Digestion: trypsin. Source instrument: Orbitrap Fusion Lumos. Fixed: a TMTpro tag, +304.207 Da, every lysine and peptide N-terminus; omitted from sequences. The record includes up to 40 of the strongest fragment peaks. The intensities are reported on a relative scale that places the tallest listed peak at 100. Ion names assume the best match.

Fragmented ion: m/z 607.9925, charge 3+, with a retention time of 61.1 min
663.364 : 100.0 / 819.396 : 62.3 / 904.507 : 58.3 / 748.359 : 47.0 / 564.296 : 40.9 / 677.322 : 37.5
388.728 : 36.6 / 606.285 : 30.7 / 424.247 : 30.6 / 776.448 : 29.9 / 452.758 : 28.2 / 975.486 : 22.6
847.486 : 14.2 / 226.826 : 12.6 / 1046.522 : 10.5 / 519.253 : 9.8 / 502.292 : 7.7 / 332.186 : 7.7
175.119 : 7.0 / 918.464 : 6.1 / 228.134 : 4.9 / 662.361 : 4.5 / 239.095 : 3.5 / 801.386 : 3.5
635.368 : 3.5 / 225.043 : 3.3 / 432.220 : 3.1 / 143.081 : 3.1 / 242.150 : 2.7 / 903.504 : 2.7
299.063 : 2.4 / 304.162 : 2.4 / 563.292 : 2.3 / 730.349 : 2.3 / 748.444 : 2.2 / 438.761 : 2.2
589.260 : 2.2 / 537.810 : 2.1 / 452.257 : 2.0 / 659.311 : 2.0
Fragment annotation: 143.081: int. AA, 175.119: y1, 228.134: int. AGV, 242.150: int. LAG, 304.162: y2, 432.220: y3, 519.253: y4, 564.296: b3, 589.260: y5-NH3, 606.285: y5, 635.368: a4, 659.311: y6-H2O, 663.364: b4, 677.322: y6, 730.349: y7-H2O, 748.359: y7, 776.448: b5, 801.386: y8-H2O, 819.396: y8, 847.486: b6, 904.507: b7, 918.464: y9, 975.486: y10, 1046.522: y11
Match: SGDVLAGVAAASSQER, 99%
Precursor mass error: +0.2 ppm | Bond coverage: 13 of 15